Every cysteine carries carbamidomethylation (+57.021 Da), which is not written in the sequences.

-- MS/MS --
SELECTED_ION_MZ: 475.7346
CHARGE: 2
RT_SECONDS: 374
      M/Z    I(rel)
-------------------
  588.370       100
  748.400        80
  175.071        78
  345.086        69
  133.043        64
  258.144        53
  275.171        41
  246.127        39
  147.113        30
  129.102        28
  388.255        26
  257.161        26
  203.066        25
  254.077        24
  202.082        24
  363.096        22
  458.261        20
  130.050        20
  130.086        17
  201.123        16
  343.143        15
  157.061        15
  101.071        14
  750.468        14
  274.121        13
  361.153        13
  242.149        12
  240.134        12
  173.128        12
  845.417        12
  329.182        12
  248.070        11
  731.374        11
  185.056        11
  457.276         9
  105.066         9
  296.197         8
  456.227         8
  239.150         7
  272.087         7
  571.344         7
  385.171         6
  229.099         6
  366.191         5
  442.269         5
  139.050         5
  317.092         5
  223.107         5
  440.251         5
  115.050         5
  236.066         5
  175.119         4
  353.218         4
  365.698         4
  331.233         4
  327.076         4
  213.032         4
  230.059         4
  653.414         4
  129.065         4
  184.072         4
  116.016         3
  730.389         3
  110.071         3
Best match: DSCISLQK - secure
Chemical formula: C38H67N11O15S | Calculated monoisotopic mass: 949.4539 Da | Error: +0.8 ppm | Explained intensity: 78% | Backbone bonds with an ion: 5 of 7 | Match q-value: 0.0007 | Order taken from the database: D1-S2, I4-S5
Ions assigned: 147.113 is y1, 275.171 is y2, 388.255 is y3, 588.370 is y5, 748.400 is y6, 203.066 is b2, 363.096 is b3, 129.102 is y1-H2O, 130.086 is y1-NH3, 257.161 is y2-H2O, 258.144 is y2-NH3, 457.276 is y4-H2O, 458.261 is y4-NH3, 571.344 is y5-NH3, 730.389 is y6-H2O, 731.374 is y6-NH3, 365.698 is y6-H2O++, 366.191 is y6-NH3++, 185.056 is b2-H2O, 345.086 is b3-H2O, 175.071 is a2, 173.128 is IS-CO internal, 201.123 is IS internal, 230.059 is SC-H2O internal, 242.149 is LQ internal, 246.127 is CI-CO internal, 248.070 is SC internal, 274.121 is CI internal, 329.182 is SLQ internal, 343.143 is SCI-H2O internal, 361.153 is SCI internal, 101.071 is imm Q, 133.043 is imm C(cam)

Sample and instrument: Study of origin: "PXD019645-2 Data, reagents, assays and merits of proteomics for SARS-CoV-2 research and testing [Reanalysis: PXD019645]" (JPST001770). The peptides come from proteins digested with trypsin. Instrument used: Orbitrap Fusion Lumos.